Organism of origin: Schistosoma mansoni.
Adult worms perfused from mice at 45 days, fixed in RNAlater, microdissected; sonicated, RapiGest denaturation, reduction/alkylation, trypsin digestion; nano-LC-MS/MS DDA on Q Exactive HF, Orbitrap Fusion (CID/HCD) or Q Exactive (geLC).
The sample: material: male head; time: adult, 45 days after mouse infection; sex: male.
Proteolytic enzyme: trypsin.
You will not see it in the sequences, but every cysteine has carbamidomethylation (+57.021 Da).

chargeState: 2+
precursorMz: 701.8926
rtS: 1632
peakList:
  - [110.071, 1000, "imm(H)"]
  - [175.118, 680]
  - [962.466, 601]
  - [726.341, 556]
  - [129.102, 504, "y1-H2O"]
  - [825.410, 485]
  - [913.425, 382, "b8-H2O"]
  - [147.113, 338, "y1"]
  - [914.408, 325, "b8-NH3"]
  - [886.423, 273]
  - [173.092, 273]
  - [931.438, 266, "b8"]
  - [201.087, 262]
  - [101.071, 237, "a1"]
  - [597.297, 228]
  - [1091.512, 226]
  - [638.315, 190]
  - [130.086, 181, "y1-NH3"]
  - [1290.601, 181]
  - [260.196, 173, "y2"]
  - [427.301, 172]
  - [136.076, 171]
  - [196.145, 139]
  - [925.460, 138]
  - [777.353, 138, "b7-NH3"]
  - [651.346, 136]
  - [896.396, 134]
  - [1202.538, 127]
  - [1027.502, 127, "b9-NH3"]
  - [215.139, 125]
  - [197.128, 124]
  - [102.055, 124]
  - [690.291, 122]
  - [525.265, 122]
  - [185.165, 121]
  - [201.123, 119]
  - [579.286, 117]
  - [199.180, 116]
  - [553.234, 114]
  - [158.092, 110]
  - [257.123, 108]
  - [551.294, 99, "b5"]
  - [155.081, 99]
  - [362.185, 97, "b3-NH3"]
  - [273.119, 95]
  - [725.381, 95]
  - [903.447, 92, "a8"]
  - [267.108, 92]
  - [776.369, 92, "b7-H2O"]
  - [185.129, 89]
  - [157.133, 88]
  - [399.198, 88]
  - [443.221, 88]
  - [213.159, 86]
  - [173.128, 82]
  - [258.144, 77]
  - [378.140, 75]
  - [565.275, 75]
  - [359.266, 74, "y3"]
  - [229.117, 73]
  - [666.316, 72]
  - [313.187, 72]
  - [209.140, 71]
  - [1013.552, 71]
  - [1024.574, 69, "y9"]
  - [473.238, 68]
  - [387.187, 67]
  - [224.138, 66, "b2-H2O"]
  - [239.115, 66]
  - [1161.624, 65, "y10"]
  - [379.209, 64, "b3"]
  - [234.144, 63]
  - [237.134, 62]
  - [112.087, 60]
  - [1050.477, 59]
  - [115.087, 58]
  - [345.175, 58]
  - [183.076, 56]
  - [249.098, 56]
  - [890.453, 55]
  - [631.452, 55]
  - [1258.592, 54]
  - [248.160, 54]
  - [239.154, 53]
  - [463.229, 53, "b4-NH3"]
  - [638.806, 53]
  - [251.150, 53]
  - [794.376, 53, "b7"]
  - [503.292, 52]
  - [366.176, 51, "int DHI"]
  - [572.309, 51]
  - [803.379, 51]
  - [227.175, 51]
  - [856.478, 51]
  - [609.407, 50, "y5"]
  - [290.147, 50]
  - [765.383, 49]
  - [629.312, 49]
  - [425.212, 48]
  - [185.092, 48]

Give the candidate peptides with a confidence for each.
1. QIHTAQDHIVIK [99%]
Likely interfering peptide: IAQEHVEATSYR [z=2] - 175.118 [y1] | 185.129 [b2] | 313.187 [b3] | 425.212 [y3] | 579.286 [b5] | 597.297 [y5] | 726.341 [y6] | 825.410 [y7] | 962.466 [y8] | 1091.512 [y9] | 1290.601 [y11]